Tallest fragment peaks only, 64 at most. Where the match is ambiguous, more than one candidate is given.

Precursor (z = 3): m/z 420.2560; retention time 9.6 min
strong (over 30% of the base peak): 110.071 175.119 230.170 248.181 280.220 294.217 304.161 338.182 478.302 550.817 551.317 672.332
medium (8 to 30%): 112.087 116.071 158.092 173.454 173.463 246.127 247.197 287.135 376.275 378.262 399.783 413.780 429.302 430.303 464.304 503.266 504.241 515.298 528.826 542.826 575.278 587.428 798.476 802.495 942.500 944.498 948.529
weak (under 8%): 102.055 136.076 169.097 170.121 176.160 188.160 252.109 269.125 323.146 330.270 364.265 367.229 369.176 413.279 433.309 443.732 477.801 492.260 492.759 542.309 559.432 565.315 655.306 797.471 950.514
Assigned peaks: 175.119 = y1 +R | 304.161 = y2 +E | 504.241 = y4 +AE | 575.278 = y5 +A | 672.332 = y6 +P | 587.428 = b1 +(tmt)-K(tmt) | 294.217 = b1 2+ | 378.262 = b3 2+ +PA | 413.780 = b4 2+ +A | 478.302 = b5 2+ +E | 542.826 = b6 2+ +E | 158.092 = y1-NH3 | 287.135 = y2-NH3 | 655.306 = y6-NH3 | 559.432 = a1 | 369.176 = PAAE internal | 102.055 = imm(E) | 112.087 = imm(R-NH3) | 230.170 = whole tag
Best match: (tmt)-K(tmt)PAAEER (very likely)
Molecular formula: C49[13C]8H97N13[15N]2O16
Mass error: +1.2 ppm
Backbone bonds with an ion: 6 of 6
Protein match: MOB kinase activator 2 (MOB2, Q70IA6)
Protein positions: 16-22
Residues whose order the peaks leave open: none

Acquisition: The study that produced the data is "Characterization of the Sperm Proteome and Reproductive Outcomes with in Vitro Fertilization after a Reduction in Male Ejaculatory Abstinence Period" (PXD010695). Derived from Homo sapiens. Sperm proteins digested with trypsin; label-free LC-MS/MS proteomics and analysis of lysine modifications (trimethyl, butyryl, propionyl, malonyl). Experimental condition: material: sperm from semen; clinical group: normal. Enzymatic digestion was performed using trypsin. The instrument in this experiment was Orbitrap Fusion; ions were fragmented by HCD.